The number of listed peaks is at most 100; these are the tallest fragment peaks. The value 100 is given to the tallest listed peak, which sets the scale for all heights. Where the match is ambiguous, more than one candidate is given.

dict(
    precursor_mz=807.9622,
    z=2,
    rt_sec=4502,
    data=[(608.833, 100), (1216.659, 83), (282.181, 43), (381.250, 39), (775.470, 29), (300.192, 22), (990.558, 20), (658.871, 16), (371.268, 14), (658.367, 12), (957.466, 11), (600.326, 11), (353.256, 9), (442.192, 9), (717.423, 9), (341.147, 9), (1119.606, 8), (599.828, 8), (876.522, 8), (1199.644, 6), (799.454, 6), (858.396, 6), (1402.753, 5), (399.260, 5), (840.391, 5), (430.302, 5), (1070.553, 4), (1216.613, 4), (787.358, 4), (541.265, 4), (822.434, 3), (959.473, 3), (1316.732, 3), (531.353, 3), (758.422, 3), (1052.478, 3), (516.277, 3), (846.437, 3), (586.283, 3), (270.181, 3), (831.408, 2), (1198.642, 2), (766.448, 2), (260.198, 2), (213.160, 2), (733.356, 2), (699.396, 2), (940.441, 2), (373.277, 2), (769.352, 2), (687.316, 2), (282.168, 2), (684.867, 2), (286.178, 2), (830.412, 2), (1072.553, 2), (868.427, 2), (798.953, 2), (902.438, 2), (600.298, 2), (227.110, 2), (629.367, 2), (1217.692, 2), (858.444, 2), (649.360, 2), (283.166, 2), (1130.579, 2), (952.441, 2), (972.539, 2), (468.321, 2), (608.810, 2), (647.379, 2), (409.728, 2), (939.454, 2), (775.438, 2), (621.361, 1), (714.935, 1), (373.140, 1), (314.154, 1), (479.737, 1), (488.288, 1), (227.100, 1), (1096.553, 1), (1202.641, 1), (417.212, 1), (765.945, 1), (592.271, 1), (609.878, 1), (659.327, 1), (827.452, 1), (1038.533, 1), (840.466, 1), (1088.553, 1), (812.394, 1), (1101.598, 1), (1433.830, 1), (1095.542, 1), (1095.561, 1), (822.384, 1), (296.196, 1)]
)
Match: VLSVPENTPFTAVLK
How sure: 99%
Chemical formula: C75H123N17O22
Intensity explained: 75%
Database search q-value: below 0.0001
Residues the ladder does not order: P9-F10, A12-V13, L14-K15
Interpreted peaks: y11^2+ = 608.833 | y11 = 1216.659 | b3-H2O = 282.181 | b4-H2O = 381.250 | y7 = 775.470 | b3 = 300.192 | y9 = 990.558 | y12^2+ isotope = 658.871 | a4 = 371.268 | y12^2+ = 658.367 | y11-NH3^2+ = 600.326 | PENT internal = 442.192 | PEN internal = 341.147 | y10 = 1119.606 | y11-H2O^2+ = 599.828 | y8 = 876.522 | y11-NH3 = 1199.644 | p-NH3^2+ = 799.454 | y13 = 1402.753 | b4 = 399.260 | y4 = 430.302 | b8-H2O = 822.434 | y5 = 531.353 | y14^2+ = 758.422 | y11-H2O = 1198.642 | y2 = 260.198 | b2 = 213.160 | p-H2O^2+ = 798.953 | PFTAVL internal = 629.367 | y12-H2O^2+ = 649.360 | PFTA internal = 417.212 | y10-H2O = 1101.598

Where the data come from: Sampled organism(s): Adineta vaga. Conditions of this sample: material: whole animal soluble protein extract. Digestion protease: trypsin. The mass spectrometer was timsTOF Pro.